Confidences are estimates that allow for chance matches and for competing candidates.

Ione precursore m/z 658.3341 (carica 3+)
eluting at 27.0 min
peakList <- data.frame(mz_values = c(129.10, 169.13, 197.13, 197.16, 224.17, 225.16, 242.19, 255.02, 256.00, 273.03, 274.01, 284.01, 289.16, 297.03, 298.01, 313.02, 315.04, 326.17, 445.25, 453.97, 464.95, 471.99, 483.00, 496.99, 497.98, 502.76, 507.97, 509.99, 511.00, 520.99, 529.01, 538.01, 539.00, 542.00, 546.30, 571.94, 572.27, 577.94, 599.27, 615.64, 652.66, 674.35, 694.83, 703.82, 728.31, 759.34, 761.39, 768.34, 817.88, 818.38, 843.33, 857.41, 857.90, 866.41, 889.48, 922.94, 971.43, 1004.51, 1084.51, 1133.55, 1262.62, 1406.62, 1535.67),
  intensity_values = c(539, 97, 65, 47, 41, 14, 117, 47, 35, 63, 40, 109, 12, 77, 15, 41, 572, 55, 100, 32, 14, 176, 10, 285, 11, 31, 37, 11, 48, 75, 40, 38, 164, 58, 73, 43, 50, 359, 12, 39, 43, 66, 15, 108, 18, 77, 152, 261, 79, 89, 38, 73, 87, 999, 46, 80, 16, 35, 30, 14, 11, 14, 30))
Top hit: KLPVEGSEEDKSQTGVNR, probability 99%
PTMs: none | Formula: C81H137N25O32 | Monoisotopic mass: 1971.9861 Da | Error: -2.9 ppm | Cleavages seen: 13 of 17 | Protein match: Tryptophan 2,3-dioxygenase (TDO2, P48775) | Location: 17-34 | Observed mass: 1971.980 Da
Fragment annotation: 289.16 [y2], 445.25 [y4], 546.30 [y5], 674.35 [y6], 761.39 [y7], 889.48 [y8], 1004.51 [y9], 502.76 [y9++], 1133.55 [y10], 703.82 [y13++], 1535.67 [y14], 768.34 [y14++], 817.88 [y15++], 866.41 [y16++], 577.94 [y16+++], 922.94 [y17++], 615.64 [y17+++], 242.19 [b2], 1084.51 [b10], 694.83 [y13-H2O++], 759.34 [y14-H2O++], 857.41 [y16-H2O++], 857.90 [y16-NH3++], 224.17 [b2-H2O], 225.16 [b2-NH3], 652.66 [p-NH3+++], 169.13 [int. PV-CO], 197.13 [int. PV], 326.17 [int. PVE], 818.38 [y15++ 13C]

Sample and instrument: The sample originates from Homo sapiens. Proteins were proteolysed with trypsin. Ions fragmented via HCD.